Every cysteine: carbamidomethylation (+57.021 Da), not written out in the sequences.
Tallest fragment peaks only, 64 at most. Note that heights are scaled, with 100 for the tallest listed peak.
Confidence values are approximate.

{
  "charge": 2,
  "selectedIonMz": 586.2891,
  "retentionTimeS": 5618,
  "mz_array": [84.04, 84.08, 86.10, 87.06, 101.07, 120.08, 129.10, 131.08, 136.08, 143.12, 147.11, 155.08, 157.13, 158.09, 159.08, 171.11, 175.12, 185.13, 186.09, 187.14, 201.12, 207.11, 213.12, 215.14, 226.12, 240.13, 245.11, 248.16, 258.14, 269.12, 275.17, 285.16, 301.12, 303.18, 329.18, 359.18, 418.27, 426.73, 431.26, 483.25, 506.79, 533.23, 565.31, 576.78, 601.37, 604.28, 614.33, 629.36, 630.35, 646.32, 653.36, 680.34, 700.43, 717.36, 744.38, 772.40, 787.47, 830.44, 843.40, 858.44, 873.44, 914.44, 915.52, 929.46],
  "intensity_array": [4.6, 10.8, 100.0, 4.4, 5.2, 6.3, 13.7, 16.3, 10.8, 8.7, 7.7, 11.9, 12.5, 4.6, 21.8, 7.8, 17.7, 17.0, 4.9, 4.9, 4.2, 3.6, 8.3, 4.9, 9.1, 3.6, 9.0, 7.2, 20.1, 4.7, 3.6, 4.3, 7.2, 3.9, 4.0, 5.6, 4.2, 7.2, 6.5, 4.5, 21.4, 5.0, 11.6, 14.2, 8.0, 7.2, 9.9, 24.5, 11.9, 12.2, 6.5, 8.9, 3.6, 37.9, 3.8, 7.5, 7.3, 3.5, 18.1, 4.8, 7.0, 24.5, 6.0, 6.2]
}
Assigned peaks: 175.12 y1, 565.31 y4, 680.34 y5, 843.40 y6, 914.44 y7, 159.08 b2, 258.14 b3, 329.18 b4, 158.09 y1-NH3, 240.13 b3-H2O, 131.08 a2, 86.10 imm L/I, 87.06 imm N, 136.08 imm Y
Assignment: SAVAYDNLYR (confidence 0.99)
Chemical formula: C52H78N14O17
Stretches of unproven order: S1-A2, N7-Y9

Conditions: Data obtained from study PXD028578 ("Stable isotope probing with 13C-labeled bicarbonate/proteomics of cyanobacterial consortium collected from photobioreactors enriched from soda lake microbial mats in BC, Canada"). This sample is of Phormidium sp. OSCR origin. The sample: material: cell pellet; treatment: 13C-bicarbonate (2% 13C); setting: stirred photobioreactor, 16:8 h light:dark. enzyme=trypsin. Recorded with HCD fragmentation (instrument: Q Exactive).